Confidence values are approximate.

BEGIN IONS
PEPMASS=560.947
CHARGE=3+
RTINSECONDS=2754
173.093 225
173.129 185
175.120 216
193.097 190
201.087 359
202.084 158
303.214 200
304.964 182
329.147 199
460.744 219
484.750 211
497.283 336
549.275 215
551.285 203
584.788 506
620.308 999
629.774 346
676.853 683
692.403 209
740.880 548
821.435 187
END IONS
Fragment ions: [(173.093, "a2"), (175.120, "y1"), (201.087, "b2"), (329.147, "b3"), (484.750, "y8++"), (497.283, "y4"), (549.275, "y9++"), (584.788, "y10++"), (620.308, "y11++"), (676.853, "y12++"), (740.880, "y13++")]
Putative IDs:
#1 AEQLAAEAERDQPPR [99%]
Chemical formula: C69H113N23O26 | Calculated mass: 1679.8227 Da | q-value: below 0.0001 | Taxon: Mus musculus | Measured neutral mass: 1679.819 Da | Residues whose order the peaks leave open: A1-E2, A8-D11, Q12-P14

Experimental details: Organism: Mus musculus. The digestion used trypsin. Mass spectrometer: Orbitrap Exploris 480. Fragmentation method: HCD.